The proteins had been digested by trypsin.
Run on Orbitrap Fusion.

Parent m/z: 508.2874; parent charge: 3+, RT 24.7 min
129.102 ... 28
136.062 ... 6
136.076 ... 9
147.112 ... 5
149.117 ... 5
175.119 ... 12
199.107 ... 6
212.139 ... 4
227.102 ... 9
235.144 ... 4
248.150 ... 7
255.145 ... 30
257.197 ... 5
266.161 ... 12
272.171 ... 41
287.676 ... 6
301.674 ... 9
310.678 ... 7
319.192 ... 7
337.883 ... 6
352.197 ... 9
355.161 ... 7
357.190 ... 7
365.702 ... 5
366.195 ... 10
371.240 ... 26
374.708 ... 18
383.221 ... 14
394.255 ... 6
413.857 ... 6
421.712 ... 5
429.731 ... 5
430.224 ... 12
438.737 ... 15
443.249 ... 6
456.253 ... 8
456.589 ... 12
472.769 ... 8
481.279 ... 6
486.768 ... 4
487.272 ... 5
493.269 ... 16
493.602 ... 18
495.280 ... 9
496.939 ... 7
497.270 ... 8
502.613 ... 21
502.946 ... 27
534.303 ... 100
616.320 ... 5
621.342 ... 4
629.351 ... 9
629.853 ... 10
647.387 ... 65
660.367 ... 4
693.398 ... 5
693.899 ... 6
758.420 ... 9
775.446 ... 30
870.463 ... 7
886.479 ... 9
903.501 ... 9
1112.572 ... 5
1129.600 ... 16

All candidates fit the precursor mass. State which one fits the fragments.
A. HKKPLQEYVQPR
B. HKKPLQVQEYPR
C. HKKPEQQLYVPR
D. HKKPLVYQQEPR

C = HKKPEQQLYVPR. How many b and y ions match? 7 for A, 7 for B, 16 for C and 7 for D.

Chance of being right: 0.99
Peak identities:
m/z 136.08: immonium Y
m/z 175.12: y1
m/z 199.11: internal PE-CO
m/z 227.10: internal PE
m/z 248.15: b2-H2O
m/z 255.15: y2-NH3
m/z 257.20: internal KK
m/z 266.16: b2
m/z 272.17: y2
m/z 301.67: b5-H2O(2+)
m/z 310.68: b5(2+)
m/z 355.16: internal PEQ
m/z 365.70: b6-H2O(2+)
m/z 366.20: b6-NH3(2+)
m/z 371.24: y3
m/z 374.71: b6(2+)
m/z 394.26: b3
m/z 429.73: b7-H2O(2+)
m/z 430.22: b7-NH3(2+)
m/z 438.74: b7(2+)
m/z 486.77: b8-NH3(2+)
m/z 487.27: b8-NH3(2+) isotope
m/z 495.28: b8(2+)
m/z 502.61: prec-NH3(3+)
m/z 502.95: prec-NH3(3+) isotope
m/z 534.30: y4
m/z 629.35: y10(2+)
m/z 629.85: y10(2+) isotope
m/z 647.39: y5
m/z 693.40: y11(2+)
m/z 693.90: y11(2+) isotope
m/z 758.42: y6-NH3
m/z 775.45: y6
m/z 886.48: y7-NH3
m/z 903.50: y7
m/z 1112.57: y9-NH3
m/z 1129.60: y9